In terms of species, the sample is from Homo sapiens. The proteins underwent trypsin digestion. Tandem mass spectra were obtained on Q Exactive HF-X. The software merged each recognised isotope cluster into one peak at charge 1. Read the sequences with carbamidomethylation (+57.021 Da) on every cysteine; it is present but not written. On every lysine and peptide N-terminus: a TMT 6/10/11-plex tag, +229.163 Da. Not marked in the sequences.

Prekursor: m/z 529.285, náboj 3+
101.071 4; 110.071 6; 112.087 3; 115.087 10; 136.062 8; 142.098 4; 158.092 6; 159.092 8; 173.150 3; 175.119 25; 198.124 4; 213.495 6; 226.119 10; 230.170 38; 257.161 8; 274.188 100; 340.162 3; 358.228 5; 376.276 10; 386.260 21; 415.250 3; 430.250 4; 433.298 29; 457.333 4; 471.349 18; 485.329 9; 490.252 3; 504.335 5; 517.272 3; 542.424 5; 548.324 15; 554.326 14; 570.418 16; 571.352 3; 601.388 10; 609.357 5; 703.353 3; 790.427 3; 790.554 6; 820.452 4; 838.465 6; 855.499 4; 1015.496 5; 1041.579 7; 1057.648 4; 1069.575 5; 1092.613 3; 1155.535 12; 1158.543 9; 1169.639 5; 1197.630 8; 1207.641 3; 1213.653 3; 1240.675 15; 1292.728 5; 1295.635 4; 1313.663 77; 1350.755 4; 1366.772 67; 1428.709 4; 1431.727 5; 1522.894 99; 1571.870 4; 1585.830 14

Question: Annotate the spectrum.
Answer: y1 = 175.12, y2 = 274.19, y4 = 517.27, y5 = 703.35, y8 = 1015.50, b1 = 358.23, b2 = 415.25, b3 = 571.35, b7 = 1069.58, b8 = 1197.63, y1-NH3 = 158.09, y2-NH3 = 257.16, b3-NH3 = 554.33, b9-NH3 = 1295.64, a7 = 1041.58, a8 = 1169.64, imm Q = 101.07, imm R-NH3 = 112.09, imm W = 159.09, intact tag = 230.17

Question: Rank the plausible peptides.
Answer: QGRPQSWQDVR [very strong]

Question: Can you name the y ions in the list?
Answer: y1, y2, y4, y5 and y8.

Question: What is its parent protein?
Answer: Laminin subunit beta-3 (LAMB3, Q13751), residues 162 to 172.

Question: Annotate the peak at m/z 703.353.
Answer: Peak at m/z 703.353, assigned y5: the last 5 residues (WQDVR), charge 1+.

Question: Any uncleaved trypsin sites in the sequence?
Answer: There are none.